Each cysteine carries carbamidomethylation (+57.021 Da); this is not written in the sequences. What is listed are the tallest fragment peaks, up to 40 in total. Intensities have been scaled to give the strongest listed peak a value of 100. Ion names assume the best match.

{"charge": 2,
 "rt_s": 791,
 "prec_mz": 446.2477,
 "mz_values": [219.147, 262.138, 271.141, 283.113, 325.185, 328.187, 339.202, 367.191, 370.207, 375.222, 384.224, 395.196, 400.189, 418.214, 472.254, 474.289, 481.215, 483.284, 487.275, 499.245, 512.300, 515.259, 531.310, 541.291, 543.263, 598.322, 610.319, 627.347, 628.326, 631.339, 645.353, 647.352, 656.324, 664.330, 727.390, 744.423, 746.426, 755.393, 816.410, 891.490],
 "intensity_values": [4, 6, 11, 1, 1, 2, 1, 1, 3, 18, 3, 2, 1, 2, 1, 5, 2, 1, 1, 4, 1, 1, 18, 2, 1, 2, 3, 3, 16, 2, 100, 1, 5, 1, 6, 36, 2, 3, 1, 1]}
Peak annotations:
- 645.35: y6
- 744.42: y7
- 375.22: y3
- 531.31: y5
- 628.33: y6-NH3
- 271.14: VNG internal
- 727.39: y7-NH3
- 262.14: y2
- 474.29: y4
- 219.15: a2
- 370.21: VNGV internal
- 384.22: NGVL internal
- 627.35: y6-H2O
- 328.19: VLD internal
- 891.49: prec
Candidate peptides:
- FVNGVLDK (very strong, 99%)
Mods: none | Formula: C41H66N10O12 | Monoisotopic mass: 890.4862 Da | Mass error: -6.0 ppm | Share of listed intensity explained: 84% | Backbone bonds with an ion: 6 of 7 | Measured neutral mass: 890.481 Da | Residues the ladder does not order: D7-K8

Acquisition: Protease: trypsin. The mass spectrometer used for acquisition was timsTOF Pro.